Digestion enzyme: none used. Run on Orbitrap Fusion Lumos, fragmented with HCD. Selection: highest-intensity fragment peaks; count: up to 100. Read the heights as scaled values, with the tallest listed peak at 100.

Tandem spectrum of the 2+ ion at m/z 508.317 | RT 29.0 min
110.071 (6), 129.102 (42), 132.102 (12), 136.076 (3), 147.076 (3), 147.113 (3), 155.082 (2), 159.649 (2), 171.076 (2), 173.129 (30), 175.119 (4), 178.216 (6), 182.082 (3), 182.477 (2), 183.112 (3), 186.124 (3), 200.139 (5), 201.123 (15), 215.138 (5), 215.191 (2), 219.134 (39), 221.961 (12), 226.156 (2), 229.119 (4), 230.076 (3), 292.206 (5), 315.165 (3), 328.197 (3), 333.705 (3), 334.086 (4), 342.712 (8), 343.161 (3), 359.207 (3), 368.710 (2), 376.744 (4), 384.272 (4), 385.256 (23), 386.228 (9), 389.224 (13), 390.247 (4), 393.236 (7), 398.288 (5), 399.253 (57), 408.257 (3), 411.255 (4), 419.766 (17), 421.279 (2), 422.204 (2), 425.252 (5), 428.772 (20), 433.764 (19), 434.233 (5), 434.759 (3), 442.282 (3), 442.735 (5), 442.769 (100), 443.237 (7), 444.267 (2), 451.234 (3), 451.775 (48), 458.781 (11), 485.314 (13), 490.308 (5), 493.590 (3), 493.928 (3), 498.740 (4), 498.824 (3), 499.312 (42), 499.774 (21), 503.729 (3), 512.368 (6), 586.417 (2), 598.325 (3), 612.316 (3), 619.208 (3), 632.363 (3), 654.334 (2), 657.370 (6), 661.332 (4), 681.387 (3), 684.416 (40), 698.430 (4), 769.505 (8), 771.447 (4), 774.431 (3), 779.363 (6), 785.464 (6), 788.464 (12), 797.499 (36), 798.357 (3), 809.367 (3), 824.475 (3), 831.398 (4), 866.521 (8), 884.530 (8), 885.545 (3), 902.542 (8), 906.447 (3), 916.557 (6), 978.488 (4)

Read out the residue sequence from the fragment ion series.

Precursor: m/z 508.317; charge: 2+; neutral mass: 1014.619 Da.

Here is the y series, read from the C-terminus and starting from water plus a proton (19.018):
y1 132.102: +113.084 = L/I
y2 219.134: +87.032 = S
y? 632.363: +413.229 = a gap of unknown composition
y? 788.464: +156.101 = R
y? 916.557: +128.093 = K
Spacing between the final y ion and MH+: 99.07 = V

Beginning at a proton (1.007), read the b ions from the N-terminus:
b? 384.272: +383.265 = a gap of unknown composition
b? 512.368: +128.096 = K
b? 684.416: +172.048 = a gap that may be D + G (this step gives no order)
b? 797.499: +113.083 = L/I
b? 884.530: +87.031 = S
Subtracting water and the last b ion from MH+: 113.09 = L/I

Together the steps give VKRK{172.048}LSL, with each open stretch written as its mass. Mass does not tell L from I, so L stands for either.

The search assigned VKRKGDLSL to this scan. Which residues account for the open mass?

Gap 172.048 -> GD (172.048)
Calculated mass 1014.619 Da; observed 1014.619 Da.

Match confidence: confident, 99%
Peak annotations: y(1) at 132.102, int. KG at 186.124, y(2)-H2O at 201.123, y(2) at 219.134, int. DL at 229.119, b(6)-H2O^2+ at 333.705, b(6)^2+ at 342.712, b(3) at 384.272, b(7)-H2O^2+ at 390.247, b(7)^2+ at 399.253, b(8)-H2O^2+ at 433.764, b(8)^2+ at 442.769, y(8)^2+ at 458.781, parent-H2O^2+ at 499.312, b(4) at 512.368, y(6) at 632.363, b(6) at 684.416, a(7) at 769.505, y(7) at 788.464, b(7) at 797.499, b(8)-H2O at 866.521, b(8) at 884.530, y(8) at 916.557